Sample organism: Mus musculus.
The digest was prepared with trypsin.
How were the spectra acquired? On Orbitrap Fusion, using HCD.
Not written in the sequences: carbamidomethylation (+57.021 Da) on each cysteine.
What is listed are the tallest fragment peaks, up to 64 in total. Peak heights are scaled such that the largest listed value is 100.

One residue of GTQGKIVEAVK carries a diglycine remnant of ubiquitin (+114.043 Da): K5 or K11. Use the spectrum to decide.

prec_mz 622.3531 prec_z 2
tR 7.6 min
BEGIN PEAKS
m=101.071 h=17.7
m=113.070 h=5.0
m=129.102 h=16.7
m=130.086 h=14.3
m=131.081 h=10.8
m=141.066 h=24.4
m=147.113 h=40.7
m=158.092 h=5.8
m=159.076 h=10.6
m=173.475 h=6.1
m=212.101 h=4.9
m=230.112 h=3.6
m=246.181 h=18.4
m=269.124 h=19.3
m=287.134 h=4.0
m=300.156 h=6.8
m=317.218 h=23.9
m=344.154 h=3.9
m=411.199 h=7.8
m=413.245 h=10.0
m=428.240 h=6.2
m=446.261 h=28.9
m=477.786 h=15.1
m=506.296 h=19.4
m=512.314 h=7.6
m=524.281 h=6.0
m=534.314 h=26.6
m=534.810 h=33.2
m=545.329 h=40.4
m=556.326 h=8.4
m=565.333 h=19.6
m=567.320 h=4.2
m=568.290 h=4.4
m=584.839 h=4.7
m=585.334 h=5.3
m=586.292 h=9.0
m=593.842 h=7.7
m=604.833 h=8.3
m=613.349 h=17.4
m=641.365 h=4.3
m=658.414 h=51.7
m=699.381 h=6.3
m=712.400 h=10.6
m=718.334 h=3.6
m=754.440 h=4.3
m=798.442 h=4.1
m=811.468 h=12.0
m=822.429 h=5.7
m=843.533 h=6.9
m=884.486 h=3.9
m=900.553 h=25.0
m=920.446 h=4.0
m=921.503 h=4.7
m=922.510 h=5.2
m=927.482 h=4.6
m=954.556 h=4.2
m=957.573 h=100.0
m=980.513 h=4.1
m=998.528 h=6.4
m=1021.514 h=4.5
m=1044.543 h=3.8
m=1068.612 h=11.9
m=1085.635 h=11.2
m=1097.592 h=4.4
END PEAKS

site: K5 | peptide: GTQGK[GG]IVEAVK. Modification at K5 explains y1 at 147.113, y5 at 545.329 and y6 at 658.414; modification at K11 does not.

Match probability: 0.99
Assigned peaks: y1 at 147.113, y2 at 246.181, y3 at 317.218, y4 at 446.261, y5 at 545.329, y6 at 658.414, y7 at 900.553, y8 at 957.573, y9 at 1085.635, y10²⁺ at 593.842, b2 at 159.076, b3 at 287.134, b4 at 344.154, b5 at 586.292, b6 at 699.381, b7 at 798.442, b8 at 927.482, b9 at 998.528, b10 at 1097.592, y1-H2O at 129.102, y1-NH3 at 130.086, y9-NH3 at 1068.612, y9-H2O²⁺ at 534.314, y9-NH3²⁺ at 534.810, y10-H2O²⁺ at 584.839, y10-NH3²⁺ at 585.334, b2-H2O at 141.066, b3-H2O at 269.124, b5-H2O at 568.290, b9-H2O at 980.513, a2 at 131.081, prec-H2O²⁺ at 613.349, int(TQ-H2O) at 212.101, int(TQ) at 230.112, int(VEA) at 300.156, imm. Q at 101.071